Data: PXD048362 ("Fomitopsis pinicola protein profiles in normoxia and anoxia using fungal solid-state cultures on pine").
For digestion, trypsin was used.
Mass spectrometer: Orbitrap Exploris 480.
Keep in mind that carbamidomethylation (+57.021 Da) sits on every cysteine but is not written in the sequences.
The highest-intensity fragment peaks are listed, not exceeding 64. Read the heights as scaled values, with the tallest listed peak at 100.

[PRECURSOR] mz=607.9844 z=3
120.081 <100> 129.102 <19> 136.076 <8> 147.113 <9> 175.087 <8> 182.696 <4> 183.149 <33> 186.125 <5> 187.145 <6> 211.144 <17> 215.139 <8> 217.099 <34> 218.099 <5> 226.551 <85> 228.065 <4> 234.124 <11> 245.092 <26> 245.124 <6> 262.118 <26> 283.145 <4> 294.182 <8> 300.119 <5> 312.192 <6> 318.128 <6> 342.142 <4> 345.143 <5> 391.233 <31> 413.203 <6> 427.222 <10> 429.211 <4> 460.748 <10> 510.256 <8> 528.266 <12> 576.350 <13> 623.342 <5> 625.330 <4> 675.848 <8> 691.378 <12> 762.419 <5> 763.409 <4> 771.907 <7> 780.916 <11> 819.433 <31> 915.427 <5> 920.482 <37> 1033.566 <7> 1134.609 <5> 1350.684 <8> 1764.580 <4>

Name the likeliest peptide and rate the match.
- FNPLTDTLTGADGKPFK: very high, 99%

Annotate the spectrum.
120.081 is immonium F | 129.102 is y(1)-H2O | 147.113 is y(1) | 183.149 is internal PL-CO | 186.125 is internal GK | 187.145 is internal LT-CO | 211.144 is internal PL | 215.139 is internal LT | 234.124 is a(2) | 245.092 is b(2)-NH3 | 262.118 is b(2) | 294.182 is y(2) | 300.119 is internal TDT-H2O | 312.192 is internal PLT | 318.128 is internal TDT | 342.142 is b(3)-NH3 | 391.233 is y(3) | 460.748 is y(9)++ | 528.266 is internal PLTDT | 576.350 is y(5) | 625.330 is y(12)++ | 675.848 is y(13)++ | 691.378 is y(6) | 762.419 is y(7) | 771.907 is y(15)-H2O++ | 780.916 is y(15)++ | 819.433 is y(8) | 920.482 is y(9) | 1033.566 is y(10) | 1134.609 is y(11) | 1350.684 is y(13)

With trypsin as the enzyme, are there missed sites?
It has none.

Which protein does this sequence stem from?
Aconitate hydratase, mitochondrial (DAEQUDRAFT_692351, A0A165PNW6, Daedalea quercina), residues 510 to 526 (not unique: other genes encoding it, 1).